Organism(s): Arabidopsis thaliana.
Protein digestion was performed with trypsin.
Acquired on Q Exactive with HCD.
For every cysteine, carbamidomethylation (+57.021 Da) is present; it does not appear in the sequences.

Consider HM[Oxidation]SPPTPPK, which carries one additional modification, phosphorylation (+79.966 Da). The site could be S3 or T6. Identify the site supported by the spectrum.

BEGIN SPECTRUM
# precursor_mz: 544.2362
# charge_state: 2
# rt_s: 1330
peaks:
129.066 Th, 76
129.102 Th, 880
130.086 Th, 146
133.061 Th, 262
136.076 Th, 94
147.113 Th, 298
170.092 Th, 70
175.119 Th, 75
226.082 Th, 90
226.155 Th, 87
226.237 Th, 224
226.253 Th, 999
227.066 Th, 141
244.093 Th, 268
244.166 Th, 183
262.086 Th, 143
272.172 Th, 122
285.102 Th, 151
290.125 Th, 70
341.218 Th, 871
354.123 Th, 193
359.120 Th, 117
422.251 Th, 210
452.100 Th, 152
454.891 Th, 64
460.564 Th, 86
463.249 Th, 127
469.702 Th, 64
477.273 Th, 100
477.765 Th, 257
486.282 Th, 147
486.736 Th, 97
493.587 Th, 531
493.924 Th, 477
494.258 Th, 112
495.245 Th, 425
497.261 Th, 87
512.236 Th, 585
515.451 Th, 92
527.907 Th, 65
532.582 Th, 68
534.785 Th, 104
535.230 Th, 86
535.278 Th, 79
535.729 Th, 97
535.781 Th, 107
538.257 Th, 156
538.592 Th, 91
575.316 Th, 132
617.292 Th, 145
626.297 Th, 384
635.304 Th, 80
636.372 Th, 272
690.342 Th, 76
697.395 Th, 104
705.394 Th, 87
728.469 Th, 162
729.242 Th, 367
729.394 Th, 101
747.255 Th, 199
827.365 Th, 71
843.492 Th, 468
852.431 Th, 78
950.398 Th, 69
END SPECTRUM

ion(s): b3 at 452.100 and y6 at 636.372 | fits: S3 | does not fit: T6. The modification sits at S3, so the peptide is HM[Oxidation]S[Phospho]PPTPPK.

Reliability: firm
Identified fragments: 129.102 y1-H2O, 130.086 y1-NH3, 147.113 y1, 226.155 y2-H2O, 244.166 y2, 285.102 b2, 341.218 y3, 354.123 b3-H3PO4, 452.100 b3, 495.245 parent-H3PO4²⁺, 512.236 parent-CH4SO²⁺, 535.230 parent-H2O²⁺, 535.729 parent-H2O²⁺+i, 636.372 y6, 705.394 y7-H3PO4, 729.242 b6-H2O, 747.255 b6, 852.431 y8-H3PO4, 950.398 y8